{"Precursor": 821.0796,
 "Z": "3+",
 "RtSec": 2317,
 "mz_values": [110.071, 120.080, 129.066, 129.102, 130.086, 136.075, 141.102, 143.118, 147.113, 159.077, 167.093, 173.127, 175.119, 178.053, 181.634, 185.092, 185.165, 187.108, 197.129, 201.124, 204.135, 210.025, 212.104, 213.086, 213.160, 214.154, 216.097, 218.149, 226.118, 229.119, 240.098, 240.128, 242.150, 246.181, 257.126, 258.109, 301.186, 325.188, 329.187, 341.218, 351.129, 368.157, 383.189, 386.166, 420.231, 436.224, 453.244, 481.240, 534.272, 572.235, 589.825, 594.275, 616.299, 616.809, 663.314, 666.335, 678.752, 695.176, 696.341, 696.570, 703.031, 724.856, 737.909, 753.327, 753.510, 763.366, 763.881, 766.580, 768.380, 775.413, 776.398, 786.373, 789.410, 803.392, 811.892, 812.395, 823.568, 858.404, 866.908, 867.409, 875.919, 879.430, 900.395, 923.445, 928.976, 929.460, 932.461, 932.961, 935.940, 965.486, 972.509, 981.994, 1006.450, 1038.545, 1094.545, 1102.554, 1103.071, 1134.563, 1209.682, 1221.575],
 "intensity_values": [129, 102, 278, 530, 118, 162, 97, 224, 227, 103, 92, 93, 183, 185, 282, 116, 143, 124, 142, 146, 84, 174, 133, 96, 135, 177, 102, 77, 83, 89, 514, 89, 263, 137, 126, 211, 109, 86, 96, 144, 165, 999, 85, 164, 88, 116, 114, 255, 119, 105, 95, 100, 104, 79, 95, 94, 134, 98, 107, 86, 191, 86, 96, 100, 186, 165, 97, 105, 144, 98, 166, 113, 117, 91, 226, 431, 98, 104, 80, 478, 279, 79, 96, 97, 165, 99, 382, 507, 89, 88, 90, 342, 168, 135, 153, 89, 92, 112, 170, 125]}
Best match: no reliable match

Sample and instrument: The sample was obtained from Mus musculus. Conditions of this sample: material: keratinocytes; genotype: Cre-inducible TurboID-MAP3K1 transgenic. Protease: trypsin. Spectra from Orbitrap Eclipse, fragmentation method HCD.